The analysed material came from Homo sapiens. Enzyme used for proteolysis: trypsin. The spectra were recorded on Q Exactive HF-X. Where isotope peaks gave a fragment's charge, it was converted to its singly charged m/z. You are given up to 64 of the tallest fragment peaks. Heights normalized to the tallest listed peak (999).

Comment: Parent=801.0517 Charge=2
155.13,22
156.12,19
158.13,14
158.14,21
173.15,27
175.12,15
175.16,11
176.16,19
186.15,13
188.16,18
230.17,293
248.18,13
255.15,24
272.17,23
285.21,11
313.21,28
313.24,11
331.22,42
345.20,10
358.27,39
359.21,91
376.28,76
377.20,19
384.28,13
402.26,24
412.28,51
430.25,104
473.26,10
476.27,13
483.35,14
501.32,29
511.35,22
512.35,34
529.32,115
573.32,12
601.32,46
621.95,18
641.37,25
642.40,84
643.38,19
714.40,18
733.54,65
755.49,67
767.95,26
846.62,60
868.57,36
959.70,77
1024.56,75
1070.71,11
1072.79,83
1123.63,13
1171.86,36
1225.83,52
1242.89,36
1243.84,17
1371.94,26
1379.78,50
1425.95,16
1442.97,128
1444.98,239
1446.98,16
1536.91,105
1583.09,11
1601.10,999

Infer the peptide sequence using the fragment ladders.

Precursor neutral mass is 1600.089 Da (m/z 801.0517, charge state 2+).

The y-ion series, read from the C-terminus, with a start of 19.018 (water plus a proton):
y1 376.28: +357.26 = K(+229.16)
y2 733.54: +357.26 = K(+229.16)
y3 846.62: +113.08 = L/I
y4 959.70: +113.08 = L/I
y5 1072.79: +113.09 = L/I
y6 1171.86: +99.07 = V
y7 1242.89: +71.03 = A
The gap from the last y ion to the whole peptide (MH+) is 358.21, which corresponds to E with the terminal +229.16

b ladder, starting at 1.007 for a proton, read from the N-terminus:
b1 359.21: +358.20 = E with the terminal +229.16
b2 430.25: +71.04 = A
b3 529.32: +99.07 = V
b4 642.40: +113.08 = L/I
b5 755.49: +113.09 = L/I
b6 868.57: +113.08 = L/I
b7 1225.83: +357.26 = K(+229.16)
Remainder from the last b ion to MH+ minus water: 357.26 = K(+229.16)

Match: [TMT6plex]-EAVLLLK[TMT6plex]K[TMT6plex], calculated mass 1600.090 Da. These steps cannot tell L from I.

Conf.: 99%
Labelled peaks:
* 230.17 = tag ion
* 331.22 = a1+
* 358.27 = y1-H2O+
* 359.21 = b1+
* 376.28 = y1+
* 402.26 = a2+
* 430.25 = b2+
* 501.32 = a3+
* 529.32 = b3+
* 621.95 = y7++
* 642.40 = b4+
* 733.54 = y2+
* 755.49 = b5+
* 846.62 = y3+
* 868.57 = b6+
* 959.70 = y4+
* 1072.79 = y5+
* 1171.86 = y6+
* 1225.83 = b7+
* 1242.89 = y7+
* 1601.10 = prec+